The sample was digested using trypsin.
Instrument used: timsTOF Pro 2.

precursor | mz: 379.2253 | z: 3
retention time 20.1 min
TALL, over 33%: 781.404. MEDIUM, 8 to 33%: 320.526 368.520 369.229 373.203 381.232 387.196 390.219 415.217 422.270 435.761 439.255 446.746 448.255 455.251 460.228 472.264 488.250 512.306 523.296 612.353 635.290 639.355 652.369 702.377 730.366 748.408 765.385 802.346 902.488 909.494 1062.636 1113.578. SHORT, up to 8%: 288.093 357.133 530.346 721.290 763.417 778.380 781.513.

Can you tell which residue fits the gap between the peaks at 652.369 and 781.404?
The interval measures 129.035 and matches glutamate (E), residue mass 129.043.

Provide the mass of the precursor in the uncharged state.
Using (m/z − 1.00728) × 3, the mass is 1134.654 Da.

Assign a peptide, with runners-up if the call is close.
ILKETEFKK 95%

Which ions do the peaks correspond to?
y3 422.270, y7-NH3 2+ 446.746, y7 2+ 455.251, y5 652.369, y6 781.404, y7 909.494

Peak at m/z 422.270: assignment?
That's y3 at m/z 422.270, in other words the last 3 residues (FKK), charge 1+.

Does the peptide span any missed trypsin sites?
Uncut after K3 and K8; total 2.

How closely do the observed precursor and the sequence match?
Since the calculated m/z is 379.2289, the error works out to -9.5 ppm.

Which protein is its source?
Epidermal growth factor receptor (EGFR, P00533), residues 706 to 714.